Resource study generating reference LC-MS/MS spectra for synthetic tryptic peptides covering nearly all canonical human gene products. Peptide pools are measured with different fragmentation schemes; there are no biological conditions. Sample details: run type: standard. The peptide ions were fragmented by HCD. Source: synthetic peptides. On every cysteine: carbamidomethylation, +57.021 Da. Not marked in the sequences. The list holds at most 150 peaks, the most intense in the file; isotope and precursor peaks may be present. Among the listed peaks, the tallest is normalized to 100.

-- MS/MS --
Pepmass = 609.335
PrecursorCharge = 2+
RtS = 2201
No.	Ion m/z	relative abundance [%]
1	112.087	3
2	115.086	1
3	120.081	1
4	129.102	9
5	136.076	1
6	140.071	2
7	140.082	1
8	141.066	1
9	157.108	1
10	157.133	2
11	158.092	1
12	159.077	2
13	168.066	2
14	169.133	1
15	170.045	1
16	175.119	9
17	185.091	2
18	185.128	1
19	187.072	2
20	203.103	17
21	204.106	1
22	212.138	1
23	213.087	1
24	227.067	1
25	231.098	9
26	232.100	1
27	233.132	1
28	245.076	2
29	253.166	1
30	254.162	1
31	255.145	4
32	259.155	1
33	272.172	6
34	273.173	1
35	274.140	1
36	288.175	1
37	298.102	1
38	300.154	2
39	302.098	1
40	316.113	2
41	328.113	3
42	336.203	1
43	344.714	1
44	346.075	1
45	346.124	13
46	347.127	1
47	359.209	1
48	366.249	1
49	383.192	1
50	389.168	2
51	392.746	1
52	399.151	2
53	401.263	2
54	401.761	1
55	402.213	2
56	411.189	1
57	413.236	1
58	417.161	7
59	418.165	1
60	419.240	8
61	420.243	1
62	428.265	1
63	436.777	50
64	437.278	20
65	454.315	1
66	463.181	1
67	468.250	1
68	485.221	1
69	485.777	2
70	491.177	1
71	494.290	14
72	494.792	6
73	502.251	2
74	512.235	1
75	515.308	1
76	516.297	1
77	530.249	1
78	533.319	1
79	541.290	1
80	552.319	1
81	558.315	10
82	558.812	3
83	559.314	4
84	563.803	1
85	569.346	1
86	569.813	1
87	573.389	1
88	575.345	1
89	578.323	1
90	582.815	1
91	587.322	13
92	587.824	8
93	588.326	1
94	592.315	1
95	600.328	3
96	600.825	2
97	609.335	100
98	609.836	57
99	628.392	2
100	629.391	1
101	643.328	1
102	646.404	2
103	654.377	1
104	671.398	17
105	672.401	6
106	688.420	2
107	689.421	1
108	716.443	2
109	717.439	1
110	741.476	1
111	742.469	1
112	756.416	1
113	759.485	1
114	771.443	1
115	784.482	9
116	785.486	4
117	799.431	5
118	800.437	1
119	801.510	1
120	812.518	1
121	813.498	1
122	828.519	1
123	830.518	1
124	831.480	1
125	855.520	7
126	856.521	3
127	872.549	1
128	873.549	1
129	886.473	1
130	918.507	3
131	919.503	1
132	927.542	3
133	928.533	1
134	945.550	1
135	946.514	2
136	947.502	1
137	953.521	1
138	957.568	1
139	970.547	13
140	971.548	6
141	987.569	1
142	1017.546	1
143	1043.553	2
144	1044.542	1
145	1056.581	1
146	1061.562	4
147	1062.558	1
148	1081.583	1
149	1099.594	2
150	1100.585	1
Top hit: TEDALLRFPR
How sure: confident, 99%
Mods: none | Molecular formula: C54H88N16O16 | Monoisotopic mass: 1216.6564 Da | Matched intensity: 82%
Ion assignments:
609.335: parent++
609.836: parent++ M+1
436.777: y7++
437.278: y7++ M+1
671.398: y5-NH3
203.103: a2
494.290: y8++
970.547: y8-NH3
346.124: b3
558.315: y4-NH3
231.098: b2
175.119: y1
784.482: y6-NH3
419.240: y3
855.520: y7-NH3
417.161: b4
272.172: y2
494.792: y8++ M+1
971.548: y8-NH3 M+1
672.401: y5-NH3 M+1
799.431: b7
255.145: y2-NH3
785.486: y6-NH3 M+1
559.314: y4-NH3 M+1
112.087: R-NH3 immonium
328.113: b3-H2O
856.521: y7-NH3 M+1
600.328: parent-H2O++
402.213: y3-NH3
600.825: parent-H2O++ M+1
688.420: y5
157.133: int(AL-CO)
300.154: int(DAL)
187.072: int(DA)
399.151: b4-H2O
1099.594: y9-NH3
401.263: y6++
485.777: y8-NH3++
316.113: int(EDA)
159.077: int(DA-CO)
502.251: a5
389.168: a4
245.076: int(ED)
1043.553: b9
800.437: b7 M+1
512.235: b5-H2O
213.087: b2-H2O
344.714: y5++
530.249: b5
185.128: int(AL)
575.345: y4
987.569: y8
420.243: y3 M+1
454.315: int(ALLR)
347.127: b3 M+1
872.549: y7
157.108: y1-H2O
204.106: a2 M+1
428.265: y7-NH3++
392.746: y6-NH3++
801.510: y6
401.761: y6++ M+1
254.162: y2-H2O
232.100: b2 M+1
336.203: y5-NH3++
689.421: y5 M+1
158.092: y1-NH3
120.081: F immonium
273.173: y2 M+1
413.236: int(DALL)
643.328: b6
418.165: b4 M+1
227.067: int(ED-H2O)
873.549: y7 M+1
298.102: int(EDA-H2O)